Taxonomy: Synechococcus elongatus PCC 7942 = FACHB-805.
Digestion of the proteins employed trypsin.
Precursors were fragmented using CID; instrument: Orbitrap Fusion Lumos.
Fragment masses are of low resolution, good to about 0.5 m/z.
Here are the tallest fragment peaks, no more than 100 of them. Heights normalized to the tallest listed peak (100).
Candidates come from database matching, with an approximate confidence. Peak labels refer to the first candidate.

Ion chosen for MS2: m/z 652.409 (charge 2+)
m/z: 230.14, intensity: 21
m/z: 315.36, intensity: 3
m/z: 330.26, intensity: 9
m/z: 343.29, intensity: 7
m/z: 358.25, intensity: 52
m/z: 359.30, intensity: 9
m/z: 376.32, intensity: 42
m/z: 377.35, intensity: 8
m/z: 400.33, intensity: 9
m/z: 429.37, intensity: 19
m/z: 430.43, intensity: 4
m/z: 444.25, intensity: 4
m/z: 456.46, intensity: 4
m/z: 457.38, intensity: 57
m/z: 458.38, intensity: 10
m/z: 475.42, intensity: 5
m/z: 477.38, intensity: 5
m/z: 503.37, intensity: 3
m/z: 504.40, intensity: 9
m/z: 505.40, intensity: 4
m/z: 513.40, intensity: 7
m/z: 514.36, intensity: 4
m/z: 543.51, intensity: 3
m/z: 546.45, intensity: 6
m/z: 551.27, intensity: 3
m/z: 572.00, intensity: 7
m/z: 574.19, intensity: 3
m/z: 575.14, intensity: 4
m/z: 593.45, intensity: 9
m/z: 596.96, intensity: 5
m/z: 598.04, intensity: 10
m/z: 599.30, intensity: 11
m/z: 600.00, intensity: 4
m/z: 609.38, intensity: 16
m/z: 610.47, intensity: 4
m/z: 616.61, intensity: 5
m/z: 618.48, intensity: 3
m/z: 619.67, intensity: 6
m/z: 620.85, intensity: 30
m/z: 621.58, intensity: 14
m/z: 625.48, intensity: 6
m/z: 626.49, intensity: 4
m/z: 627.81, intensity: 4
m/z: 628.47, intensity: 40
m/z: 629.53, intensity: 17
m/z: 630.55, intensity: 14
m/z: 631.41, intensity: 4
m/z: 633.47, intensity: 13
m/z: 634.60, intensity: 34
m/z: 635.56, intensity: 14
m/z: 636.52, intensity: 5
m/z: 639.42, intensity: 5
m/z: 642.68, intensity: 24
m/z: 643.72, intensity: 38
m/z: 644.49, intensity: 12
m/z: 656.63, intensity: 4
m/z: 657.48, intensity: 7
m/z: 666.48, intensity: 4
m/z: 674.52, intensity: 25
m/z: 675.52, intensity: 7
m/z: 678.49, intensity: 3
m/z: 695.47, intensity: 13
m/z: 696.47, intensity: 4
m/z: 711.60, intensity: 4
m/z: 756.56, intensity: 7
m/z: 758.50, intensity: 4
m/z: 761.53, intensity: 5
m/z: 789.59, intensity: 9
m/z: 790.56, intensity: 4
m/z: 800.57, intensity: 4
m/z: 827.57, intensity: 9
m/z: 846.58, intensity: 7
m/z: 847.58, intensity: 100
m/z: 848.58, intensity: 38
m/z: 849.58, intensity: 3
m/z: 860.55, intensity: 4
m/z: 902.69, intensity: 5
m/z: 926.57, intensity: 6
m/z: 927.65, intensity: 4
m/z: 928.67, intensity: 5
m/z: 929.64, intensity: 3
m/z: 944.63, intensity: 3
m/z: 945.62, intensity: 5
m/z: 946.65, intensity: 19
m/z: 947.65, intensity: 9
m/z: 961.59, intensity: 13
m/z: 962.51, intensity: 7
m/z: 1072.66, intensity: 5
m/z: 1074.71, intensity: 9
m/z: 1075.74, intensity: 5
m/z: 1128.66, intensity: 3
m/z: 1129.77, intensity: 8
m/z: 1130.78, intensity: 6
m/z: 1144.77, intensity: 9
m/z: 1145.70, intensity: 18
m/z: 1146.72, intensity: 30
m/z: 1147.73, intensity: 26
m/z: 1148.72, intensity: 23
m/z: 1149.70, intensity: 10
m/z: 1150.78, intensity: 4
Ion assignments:
mz,ion
330.26,a1
358.25,b1
376.32,y1
377.35,y1 isotope
429.37,a2
457.38,b2
458.38,b2 isotope
504.40,y2
505.40,y2 isotope
625.48,a4
633.47,y3-H2O
643.72,parent-H2O^2
800.57,b5
847.58,y5
848.58,y5 isotope
946.65,y6
947.65,y6 isotope
Suggested sequence: [TMT6plex]-QVPVFQK[TMT6plex]
ID confidence: 80%